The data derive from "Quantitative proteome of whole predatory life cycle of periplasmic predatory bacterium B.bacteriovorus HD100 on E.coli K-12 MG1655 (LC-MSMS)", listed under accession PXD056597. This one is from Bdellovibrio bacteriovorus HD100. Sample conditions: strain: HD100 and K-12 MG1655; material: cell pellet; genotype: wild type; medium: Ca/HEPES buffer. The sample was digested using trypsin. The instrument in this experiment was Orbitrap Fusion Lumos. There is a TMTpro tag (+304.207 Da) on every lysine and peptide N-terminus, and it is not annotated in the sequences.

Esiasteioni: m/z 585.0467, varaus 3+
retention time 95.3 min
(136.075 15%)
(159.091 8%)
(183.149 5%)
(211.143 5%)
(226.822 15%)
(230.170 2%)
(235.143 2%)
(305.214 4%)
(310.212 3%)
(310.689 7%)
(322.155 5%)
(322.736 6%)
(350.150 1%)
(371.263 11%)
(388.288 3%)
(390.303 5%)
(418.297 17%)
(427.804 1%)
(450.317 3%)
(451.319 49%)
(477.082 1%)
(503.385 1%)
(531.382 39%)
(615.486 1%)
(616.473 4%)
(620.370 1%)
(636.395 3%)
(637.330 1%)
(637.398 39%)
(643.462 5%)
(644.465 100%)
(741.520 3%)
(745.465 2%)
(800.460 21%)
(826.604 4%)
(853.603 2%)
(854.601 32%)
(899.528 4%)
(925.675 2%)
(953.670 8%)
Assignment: ILLPLVYWK, probability 0.50 / LLLPLVYWK, probability 0.30 / ILIPLVYWK, probability 0.15
The sequence fits with Ile and with Leu.
Observed mass: 1752.118 Da
Fragment annotation for the leading candidate: imm(Y) (136.075) | imm(W) (159.091) | int(LP-CO) (183.149) | int(LP) (211.143) | tag ion (305.214) | int(PLV) (310.212) | y2-NH3 2+ (310.689) | int(YW-CO) (322.155) | int(YW) (350.150) | a1 (390.303) | b1 (418.297) | y1 (451.319) | a2 (503.385) | b2 (531.382) | a3 (616.473) | y2-NH3 (620.370) | y2 (637.398) | b3 (644.465) | b4 (741.520) | y3 (800.460) | a5 (826.604) | b5 (854.601) | y4 (899.528) | a6 (925.675) | b6 (953.670)